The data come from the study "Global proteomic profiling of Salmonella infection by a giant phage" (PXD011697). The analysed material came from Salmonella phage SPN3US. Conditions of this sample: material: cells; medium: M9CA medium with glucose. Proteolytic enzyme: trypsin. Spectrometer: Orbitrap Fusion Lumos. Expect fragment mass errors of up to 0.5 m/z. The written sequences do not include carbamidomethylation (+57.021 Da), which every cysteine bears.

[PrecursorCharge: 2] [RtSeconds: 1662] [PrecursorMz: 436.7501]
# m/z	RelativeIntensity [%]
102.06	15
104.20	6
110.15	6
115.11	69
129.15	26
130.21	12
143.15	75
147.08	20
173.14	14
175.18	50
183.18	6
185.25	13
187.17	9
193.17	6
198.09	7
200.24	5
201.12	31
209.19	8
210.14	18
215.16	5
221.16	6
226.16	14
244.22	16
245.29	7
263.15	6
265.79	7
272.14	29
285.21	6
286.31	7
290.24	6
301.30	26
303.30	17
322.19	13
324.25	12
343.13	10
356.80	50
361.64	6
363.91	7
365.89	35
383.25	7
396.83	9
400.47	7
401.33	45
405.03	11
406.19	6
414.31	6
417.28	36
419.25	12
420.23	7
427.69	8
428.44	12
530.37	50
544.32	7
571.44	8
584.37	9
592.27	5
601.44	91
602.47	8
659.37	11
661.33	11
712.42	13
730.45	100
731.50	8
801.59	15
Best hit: AAEALNKR - secure, 99%
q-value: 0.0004
Measured neutral mass: 871.486 Da
Peak assignments: y1 (175.18) | y2 (303.30) | y3 (417.28) | y4 (530.37) | y4²⁺ (265.79) | y5 (601.44) | y5²⁺ (301.30) | y6 (730.45) | y6²⁺ (365.89) | y7 (801.59) | y7²⁺ (401.33) | b2 (143.15) | b3 (272.14) | b4 (343.13) | y2-H2O (285.21) | y2-NH3 (286.31) | y5-NH3 (584.37) | y6-H2O (712.42) | a2 (115.11) | a3 (244.22) | prec-H2O²⁺ (427.69) | y5+i (602.47) | y6+i (731.50)